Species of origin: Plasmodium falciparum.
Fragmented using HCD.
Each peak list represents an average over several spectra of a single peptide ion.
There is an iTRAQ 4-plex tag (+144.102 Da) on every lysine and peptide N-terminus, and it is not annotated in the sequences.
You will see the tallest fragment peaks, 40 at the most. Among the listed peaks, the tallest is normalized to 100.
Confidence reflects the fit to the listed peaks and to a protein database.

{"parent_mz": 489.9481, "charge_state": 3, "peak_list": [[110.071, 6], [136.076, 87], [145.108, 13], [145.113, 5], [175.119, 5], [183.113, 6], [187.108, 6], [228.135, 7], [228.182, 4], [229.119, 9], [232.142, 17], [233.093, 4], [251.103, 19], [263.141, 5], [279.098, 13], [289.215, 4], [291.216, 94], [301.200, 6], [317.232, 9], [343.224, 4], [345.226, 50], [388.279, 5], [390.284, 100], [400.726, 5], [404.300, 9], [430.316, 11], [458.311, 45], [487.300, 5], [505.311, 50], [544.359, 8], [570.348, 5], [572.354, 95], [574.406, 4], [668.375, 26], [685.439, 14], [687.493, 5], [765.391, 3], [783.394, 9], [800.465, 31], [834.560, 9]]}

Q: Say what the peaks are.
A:
| m/z | ion |
|---|---|
| 291.216 | y1 +K |
| 390.284 | y2 +V |
| 505.311 | y3 +D |
| 668.375 | y4 +Y |
| 232.142 | b1 +S |
| 345.226 | b2 +I |
| 458.311 | b3 +L |
| 572.354 | b4 +N |
| 685.439 | b5 +L |
| 800.465 | b6 +D |
| 487.300 | y3-H2O |
| 765.391 | y5-H2O |
| 317.232 | a2 |
| 430.316 | a3 |
| 544.359 | a4 |
| 228.135 | internal LN |
| 229.119 | internal LD |
| 251.103 | internal DY-CO |
| 279.098 | internal DY |
| 136.076 | Y immonium |
| 145.108 | cleaved tag |

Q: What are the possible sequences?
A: SILNLDYDVK, firm, 99%

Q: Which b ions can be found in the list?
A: b1, b2, b3, b4, b5 and b6.

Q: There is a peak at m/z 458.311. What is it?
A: The m/z 458.311 peak is b3, meaning the first 3 residues (SIL), charge 1+.